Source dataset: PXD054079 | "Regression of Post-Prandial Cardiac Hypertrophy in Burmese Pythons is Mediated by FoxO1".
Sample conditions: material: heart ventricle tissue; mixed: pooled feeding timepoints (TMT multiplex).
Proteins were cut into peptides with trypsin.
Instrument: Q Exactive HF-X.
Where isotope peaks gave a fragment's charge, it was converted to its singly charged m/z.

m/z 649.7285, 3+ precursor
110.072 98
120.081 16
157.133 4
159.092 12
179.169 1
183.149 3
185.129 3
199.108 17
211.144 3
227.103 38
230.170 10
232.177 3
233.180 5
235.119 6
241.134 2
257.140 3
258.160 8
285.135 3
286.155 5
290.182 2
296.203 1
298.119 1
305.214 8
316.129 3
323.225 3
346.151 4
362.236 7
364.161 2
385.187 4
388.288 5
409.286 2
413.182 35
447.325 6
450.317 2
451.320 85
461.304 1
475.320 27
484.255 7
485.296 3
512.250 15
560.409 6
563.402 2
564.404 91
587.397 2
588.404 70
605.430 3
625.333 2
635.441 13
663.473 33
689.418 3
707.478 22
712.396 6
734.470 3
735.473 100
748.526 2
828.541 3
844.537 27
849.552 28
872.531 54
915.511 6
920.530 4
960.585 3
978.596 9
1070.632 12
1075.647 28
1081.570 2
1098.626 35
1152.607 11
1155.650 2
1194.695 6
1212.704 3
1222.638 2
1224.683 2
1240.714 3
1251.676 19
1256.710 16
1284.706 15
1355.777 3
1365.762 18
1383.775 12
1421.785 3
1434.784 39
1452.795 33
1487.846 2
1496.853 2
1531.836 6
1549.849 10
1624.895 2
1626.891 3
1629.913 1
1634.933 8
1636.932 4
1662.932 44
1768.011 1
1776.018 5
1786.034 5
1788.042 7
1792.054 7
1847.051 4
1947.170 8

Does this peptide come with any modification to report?
Yes, this peptide carries a TMTpro tag on the N-terminus and a TMTpro tag on K11.

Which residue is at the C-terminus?
Lysine, written K.

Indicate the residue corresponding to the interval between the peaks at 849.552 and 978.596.
The spacing of 129.044 matches glutamate (E), whose residue mass is 129.043.

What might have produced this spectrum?
[+304.2071]-GLLFHPEWVIK[+304.2071]
Chance of being right: 99%

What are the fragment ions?
451.320 (y1 +K[+304.2071]); 564.404 (y2 +I); 663.473 (y3 +V); 849.552 (y4 +W); 978.596 (y5 +E); 1075.647 (y6 +P); 1212.704 (y7 +H); 362.236 (b1 +[+304.2071]-G); 475.320 (b2 +L); 588.404 (b3 +L); 735.473 (b4 +F); 872.531 (b5 +H); 485.296 (b6(2+) +P); 1098.626 (b7 +E); 1284.706 (b8 +W); 1383.775 (b9 +V); 1496.853 (b10 +I); 960.585 (y5-H2O); 1194.695 (y7-H2O); 1365.762 (b9-H2O); 447.325 (a2); 560.409 (a3); 707.478 (a4); 844.537 (a5); 1070.632 (a7); 1256.710 (a8); 1355.777 (a9); 1947.170 (prec); 199.108 (int PE-CO); 227.103 (int PE); 235.119 (int HP); 257.140 (int FH-CO); 258.160 (int WV-CO); 285.135 (int FH); 286.155 (int WV); 298.119 (int EW-H2O); 316.129 (int EW); 346.151 (int HPE-H2O); 364.161 (int HPE); 413.182 (int PEW); 512.250 (int PEWV); 625.333 (int PEWVI); 110.072 (imm(H)); 120.081 (imm(F)); 159.092 (imm(W)); 305.214 (intact tag)

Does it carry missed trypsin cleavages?
No.

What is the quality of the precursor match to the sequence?
The error is -0.1 ppm relative to the theoretical m/z of 649.7286.